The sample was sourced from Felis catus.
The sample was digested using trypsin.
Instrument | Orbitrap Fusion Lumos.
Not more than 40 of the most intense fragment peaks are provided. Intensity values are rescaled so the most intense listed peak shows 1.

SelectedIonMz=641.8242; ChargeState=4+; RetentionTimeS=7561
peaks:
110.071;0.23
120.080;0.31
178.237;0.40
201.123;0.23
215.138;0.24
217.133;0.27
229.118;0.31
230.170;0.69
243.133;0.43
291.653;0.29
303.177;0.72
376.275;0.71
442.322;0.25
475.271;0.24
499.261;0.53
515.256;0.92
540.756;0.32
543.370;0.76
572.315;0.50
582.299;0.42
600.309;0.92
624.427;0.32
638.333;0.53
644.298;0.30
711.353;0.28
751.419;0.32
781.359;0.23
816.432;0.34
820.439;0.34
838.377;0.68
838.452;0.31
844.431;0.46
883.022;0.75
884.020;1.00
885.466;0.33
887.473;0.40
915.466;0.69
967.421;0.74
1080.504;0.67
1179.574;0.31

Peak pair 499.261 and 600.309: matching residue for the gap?
A residue mass of 101.048, that of threonine (T), matches the observed gap of 101.048.

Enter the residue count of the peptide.
Peptide length = 23 residues.

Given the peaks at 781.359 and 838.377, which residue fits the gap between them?
Gap 57.018: glycine (G), residue mass 57.021.

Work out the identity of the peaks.
y3 = 303.177, y5 = 515.256, y6 = 644.298, y7 = 781.359, y8 = 838.377, y9 = 967.421, y10 = 1080.504, y10 2+ = 540.756, y11 = 1179.574, y13 2+ = 711.353, b4 = 499.261, b5 = 600.309, b7 = 844.431, b8 = 915.466, b5-H2O = 582.299, b5-H2O 2+ = 291.653, a5 = 572.315, a7 = 816.432, a8 = 887.473, internal-VE-CO = 201.123, internal-EL-CO = 215.138, internal-VE = 229.118, internal-EL = 243.133, imm(H) = 110.071, imm(F) = 120.080

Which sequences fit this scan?
* RDVQTPFAVELEVLEGHEPDAGR: 0.99

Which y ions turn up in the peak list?
y3, y5, y6, y7, y8, y9, y10, y11 and y13.